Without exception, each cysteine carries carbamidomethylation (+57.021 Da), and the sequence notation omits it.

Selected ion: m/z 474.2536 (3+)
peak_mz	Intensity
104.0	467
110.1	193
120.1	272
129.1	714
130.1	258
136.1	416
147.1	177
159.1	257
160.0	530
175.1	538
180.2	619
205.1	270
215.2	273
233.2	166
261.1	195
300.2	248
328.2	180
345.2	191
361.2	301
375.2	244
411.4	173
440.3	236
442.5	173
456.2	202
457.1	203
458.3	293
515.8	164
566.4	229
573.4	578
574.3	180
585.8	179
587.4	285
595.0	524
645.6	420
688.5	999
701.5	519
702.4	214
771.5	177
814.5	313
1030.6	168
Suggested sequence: MTGTSELKVLGER - firm
Molecular formula: C59H105N17O21S | Monoisotopic mass: 1419.7392 Da | Intensity explained: 42% | Cleavages seen: 9 of 12 | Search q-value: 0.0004 | Source protein: Microtubule-associated protein (Map4, A0A0G2JFH2) | Position in protein: 1041-1053 | Taxon: Mus musculus | Precursor neutral mass: 1419.739 Da
Labelled peaks: 104.0 is M immonium, 175.1 is y1, 205.1 is a2, 215.2 is b2-H2O, 233.2 is b2, 361.2 is y3, 515.8 is y9 2+, 566.4 is y10 2+, 573.4 is y5, 574.3 is y5 13C, 595.0 is y11 2+, 645.6 is y12 2+, 701.5 is y6, 702.4 is y6 13C, 814.5 is y7, 1030.6 is y9

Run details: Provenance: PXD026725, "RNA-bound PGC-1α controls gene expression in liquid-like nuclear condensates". Source species: Mus musculus. Protease for the digest: trypsin. Low-resolution MS/MS; allow 0.5 m/z on fragment masses.